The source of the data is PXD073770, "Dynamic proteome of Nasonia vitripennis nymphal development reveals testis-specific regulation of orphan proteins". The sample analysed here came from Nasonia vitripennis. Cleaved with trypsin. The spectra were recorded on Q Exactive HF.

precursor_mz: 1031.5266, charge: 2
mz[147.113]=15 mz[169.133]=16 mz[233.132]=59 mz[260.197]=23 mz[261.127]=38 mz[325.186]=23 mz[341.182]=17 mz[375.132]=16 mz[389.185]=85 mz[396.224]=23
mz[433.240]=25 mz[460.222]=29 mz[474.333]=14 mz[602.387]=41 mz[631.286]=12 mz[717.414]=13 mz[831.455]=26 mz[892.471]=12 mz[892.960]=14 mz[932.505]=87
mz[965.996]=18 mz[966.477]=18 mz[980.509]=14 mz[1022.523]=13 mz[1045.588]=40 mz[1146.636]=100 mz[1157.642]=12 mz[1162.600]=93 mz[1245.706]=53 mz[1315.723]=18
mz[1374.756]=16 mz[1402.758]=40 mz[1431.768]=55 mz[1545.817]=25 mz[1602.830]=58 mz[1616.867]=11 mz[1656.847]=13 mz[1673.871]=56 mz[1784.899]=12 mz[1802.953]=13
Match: M(+15.99)IQAGNGEVTITNDGATILK (confident)
Formula: C86H148N24O32S; Precursor error: -1.2 ppm; Explained intensity: 75%; Backbone bonds with an ion: 16 of 19; Taxon: Nasonia vitripennis; Precursor neutral mass: 2061.039 Da; Residues whose order the peaks leave open: M1-I2, G15-A16, T17-I18
Peak identities: 147.113 (y1+), 233.132 (a2+), 260.197 (y2+), 261.127 (b2+), 325.186 (b3-CH4SO+), 389.185 (b3+), 396.224 (b4-CH4SO+), 460.222 (b4+), 474.333 (y4+), 602.387 (y6+), 631.286 (b6+), 717.414 (y7+), 831.455 (y8+), 892.471 (y18-H2O++), 892.960 (y18-NH3++), 932.505 (y9+), 1022.523 (prec-H2O++), 1045.588 (y10+), 1146.636 (y11+), 1245.706 (y12+), 1374.756 (y13+), 1431.768 (y14+), 1545.817 (y15+), 1602.830 (y16+), 1656.847 (y17-NH3+), 1673.871 (y17+), 1784.899 (y18-NH3+)